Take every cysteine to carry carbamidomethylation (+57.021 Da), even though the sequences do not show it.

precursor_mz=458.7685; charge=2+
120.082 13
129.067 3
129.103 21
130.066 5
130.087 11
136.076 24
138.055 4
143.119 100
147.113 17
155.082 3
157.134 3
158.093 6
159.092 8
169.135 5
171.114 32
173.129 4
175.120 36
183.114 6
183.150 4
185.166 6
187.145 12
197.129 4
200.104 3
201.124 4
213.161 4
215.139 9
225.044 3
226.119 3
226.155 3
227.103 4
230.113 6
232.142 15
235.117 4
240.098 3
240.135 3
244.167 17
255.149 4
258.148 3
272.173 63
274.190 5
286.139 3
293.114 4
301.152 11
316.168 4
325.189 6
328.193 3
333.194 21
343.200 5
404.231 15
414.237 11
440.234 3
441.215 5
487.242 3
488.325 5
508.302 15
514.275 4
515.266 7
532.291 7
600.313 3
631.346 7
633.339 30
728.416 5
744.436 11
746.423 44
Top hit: AVLTQAWK - very strong
Mods: none
Monoisotopic mass: 915.5178 Da
Bond coverage: 6 of 7
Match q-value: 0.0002
Annotated peaks: y1 = 147.11, y2 = 333.19, y3 = 404.23, y4 = 532.29, y5 = 633.34, y6 = 746.42, b2 = 171.11, y1-H2O = 129.10, y1-NH3 = 130.09, y2-NH3 = 316.17, y4-NH3 = 515.27, y6-H2O = 728.42, a2 = 143.12, int. VL-CO = 185.17, int. LT-CO = 187.15, int. LT-H2O = 197.13, int. QA = 200.10, int. VL = 213.16, int. LT = 215.14, int. TQ = 230.11, int. TQA = 301.15, int. LTQ-H2O = 325.19, int. LTQ = 343.20, int. LTQA = 414.24, W immonium = 159.09

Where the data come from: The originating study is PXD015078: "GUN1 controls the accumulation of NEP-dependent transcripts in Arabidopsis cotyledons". This one is from Arabidopsis thaliana. Proteins were cut into peptides with trypsin. The measurements were made on Q Exactive.